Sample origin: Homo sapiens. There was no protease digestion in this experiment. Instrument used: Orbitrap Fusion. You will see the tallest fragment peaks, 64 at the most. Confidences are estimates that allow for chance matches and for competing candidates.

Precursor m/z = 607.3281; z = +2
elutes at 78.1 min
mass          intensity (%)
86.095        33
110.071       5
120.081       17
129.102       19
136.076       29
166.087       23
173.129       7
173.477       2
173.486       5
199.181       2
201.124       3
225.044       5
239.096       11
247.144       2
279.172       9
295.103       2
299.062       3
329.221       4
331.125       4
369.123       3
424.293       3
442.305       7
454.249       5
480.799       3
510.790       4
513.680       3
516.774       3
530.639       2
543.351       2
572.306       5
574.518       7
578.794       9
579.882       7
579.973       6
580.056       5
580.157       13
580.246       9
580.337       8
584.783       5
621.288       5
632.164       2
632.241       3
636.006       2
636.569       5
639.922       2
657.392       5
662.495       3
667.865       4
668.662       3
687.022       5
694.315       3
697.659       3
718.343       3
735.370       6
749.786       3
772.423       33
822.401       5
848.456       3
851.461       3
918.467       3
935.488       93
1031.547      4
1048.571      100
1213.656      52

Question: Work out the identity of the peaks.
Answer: 166.087 = y1; 279.172 = y2; 201.124 = b2; 329.221 = b3; 442.305 = b4; 543.351 = b5; 657.392 = b6; 772.423 = b7; 935.488 = b8; 1048.571 = b9; 424.293 = b4-18; 918.467 = b8-17; 1031.547 = b9-17; 173.129 = a2; 1213.656 = prec; 331.125 = int. TND; 86.095 = imm. L/I; 120.081 = imm. F; 136.076 = imm. Y

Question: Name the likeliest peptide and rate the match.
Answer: SLKITNDYIF
How sure: 99%

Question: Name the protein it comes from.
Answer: Keratinocyte-associated transmembrane protein 2 (KCT2, Q8NC54), residues 256 to 265.